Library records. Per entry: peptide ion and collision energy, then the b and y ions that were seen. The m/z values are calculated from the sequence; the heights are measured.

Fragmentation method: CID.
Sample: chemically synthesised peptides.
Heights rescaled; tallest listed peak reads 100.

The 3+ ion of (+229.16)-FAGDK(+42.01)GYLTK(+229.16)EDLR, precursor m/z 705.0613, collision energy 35
288.203 34 y2
377.239 3 b1
403.230 1 y3
448.276 2 b2
620.324 21 b4
633.866 1 y8++
662.377 1 y9++
747.430 29 y10++
790.430 2 b5
791.456 4 b10++
833.454 3 y12++
847.451 3 b6
855.977 4 b11++
868.973 6 y13++
913.490 100 b12++
970.032 6 b13++
990.578 1 y6
1010.514 2 b7

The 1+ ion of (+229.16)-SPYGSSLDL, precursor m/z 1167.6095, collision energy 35
577.318 7 b3
634.340 5 b4
721.372 10 b5
808.404 14 b6
851.415 30 y8
921.488 18 b7
1036.515 100 b8

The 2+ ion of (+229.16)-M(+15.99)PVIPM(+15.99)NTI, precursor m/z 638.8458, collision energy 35
377.206 2 b1
573.327 78 b3
591.281 91 y5
686.411 100 b4
704.365 8 y6
900.486 3 y8
930.499 2 b6
1044.542 1 b7

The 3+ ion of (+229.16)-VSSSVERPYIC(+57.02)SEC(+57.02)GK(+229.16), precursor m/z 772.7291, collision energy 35
297.168 6 y3++
376.276 17 y1
433.297 37 y2
485.220 11 y6++
487.777 66 b7++
536.303 23 b8++
541.762 6 y7++
590.335 6 b4
593.328 71 y3
617.835 100 b9++
623.294 6 y8++
671.820 31 y9++
674.377 86 b10++
689.403 9 b5
722.370 43 y4
749.871 6 y10++
754.392 63 b11++
797.908 20 b12++
809.402 57 y5
862.430 69 b13++
863.926 3 y12++
942.445 31 b14++
950.958 6 y14++
969.433 71 y6
970.956 37 b15++
974.547 57 b7
1071.600 9 b8
1082.517 23 y7
1234.663 20 b9
1245.581 3 y8
1342.633 20 y9
1347.747 11 b10

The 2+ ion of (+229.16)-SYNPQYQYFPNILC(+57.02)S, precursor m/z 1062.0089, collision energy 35
379.165 2 y3
480.266 2 b2
492.249 2 y4
594.308 12 b3
606.292 1 y5
691.361 1 b4
703.344 78 y6
819.420 9 b5
850.413 66 y7
982.483 38 b6
1013.476 30 y8
1110.542 29 b7
1141.535 27 y9
1273.605 61 b8
1304.598 5 y10
1420.673 100 b9
1529.709 7 y12
1631.769 3 b11
1643.752 2 y13
1744.853 11 b12
1857.937 9 b13

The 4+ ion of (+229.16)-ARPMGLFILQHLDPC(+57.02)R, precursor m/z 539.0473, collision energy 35
175.119 2 y1
399.190 14 y6++
428.257 1 b6++
432.202 77 y3
433.561 17 y10+++
490.262 3 y12+++
498.625 48 b11+++
501.791 13 b7++
519.761 3 y8++
547.229 11 y4
558.333 42 b8++
574.662 87 b13+++
607.013 2 b14+++
614.875 41 b9++
649.837 2 y10++
660.313 25 y5
678.905 100 b10++
747.434 6 b11++
797.372 12 y6
861.490 1 b13++
1002.576 1 b7
1228.744 1 b9

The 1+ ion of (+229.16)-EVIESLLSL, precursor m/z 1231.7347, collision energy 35
359.213 3 b1
458.281 12 b2
571.365 17 b3
700.408 32 b4
787.440 35 b5
873.529 1 y8
900.524 76 b6
1013.608 100 b7
1100.640 55 b8